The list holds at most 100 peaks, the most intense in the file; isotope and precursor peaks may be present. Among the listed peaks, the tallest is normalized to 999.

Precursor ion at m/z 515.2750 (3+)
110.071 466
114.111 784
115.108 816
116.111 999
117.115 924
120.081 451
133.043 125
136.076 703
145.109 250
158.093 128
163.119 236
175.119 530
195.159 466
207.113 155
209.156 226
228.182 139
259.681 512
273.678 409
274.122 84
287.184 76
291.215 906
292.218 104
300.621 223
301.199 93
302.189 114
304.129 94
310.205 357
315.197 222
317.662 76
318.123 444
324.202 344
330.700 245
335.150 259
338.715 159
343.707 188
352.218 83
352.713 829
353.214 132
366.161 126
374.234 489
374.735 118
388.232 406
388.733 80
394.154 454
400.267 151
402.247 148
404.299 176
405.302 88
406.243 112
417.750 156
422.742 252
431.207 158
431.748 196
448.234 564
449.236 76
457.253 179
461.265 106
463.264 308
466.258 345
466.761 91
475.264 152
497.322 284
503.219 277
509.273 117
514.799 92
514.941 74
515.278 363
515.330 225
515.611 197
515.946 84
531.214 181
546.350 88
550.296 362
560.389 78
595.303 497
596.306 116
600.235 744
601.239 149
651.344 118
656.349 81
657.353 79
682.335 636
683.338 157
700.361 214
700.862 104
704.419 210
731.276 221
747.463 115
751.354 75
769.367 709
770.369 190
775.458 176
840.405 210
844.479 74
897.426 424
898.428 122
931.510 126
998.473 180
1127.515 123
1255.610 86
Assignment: (+144.10)-K(+144.10)ETGASSFLC(+57.02)R
Match confidence: firm, 99%
Share of listed intensity explained: 58%
Cleavages seen: 10 of 10
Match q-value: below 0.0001
Neutral mass: 1542.803 Da
Order not shown by the fragments: none
Peak annotations:
116.111,tag reporter
117.115,tag reporter
352.713,b4²⁺
115.108,tag reporter
114.111,tag reporter
769.367,y6
682.335,y5
448.234,y3
175.119,y1
595.303,y4
120.081,imm. F
318.123,y2-NH3
897.426,y8
273.678,b2²⁺
388.232,b5²⁺
515.278,p³⁺
466.258,b7-H2O²⁺
324.202,b3²⁺
335.150,y2
422.742,b6-H2O²⁺
145.109,whole tag
209.156,b1²⁺
315.197,b3-H2O²⁺
840.405,y7
704.419,b4
515.611,p³⁺ iso1
431.748,b6²⁺
770.369,y6 iso1
343.707,b4-H2O²⁺
998.473,y9
775.458,b5
431.207,y3-NH3
683.338,y5 iso1
475.264,b7²⁺
353.214,b4²⁺ iso1
158.093,y1-NH3
931.510,b7-H2O
133.043,imm. C(cam)
1127.515,y10
898.428,y8 iso1
509.273,p-H2O³⁺
596.306,y4 iso1
747.463,a5
466.761,b7-H2O²⁺ iso1
546.350,b2
274.122,internal LC(+57.02)
515.946,p³⁺ iso2
388.733,b5²⁺ iso1
449.236,y3 iso1
751.354,y6-H2O
844.479,b6-H2O

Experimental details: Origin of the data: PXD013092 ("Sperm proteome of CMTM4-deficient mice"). Species of origin: Mus musculus. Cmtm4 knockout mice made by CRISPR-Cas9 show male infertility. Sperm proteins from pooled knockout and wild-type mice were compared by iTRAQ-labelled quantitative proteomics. Conditions of this sample: material: sperm; itraq mix: Cmtm4 knockout and wild type. The digest was prepared with trypsin. Measured on Q Exactive.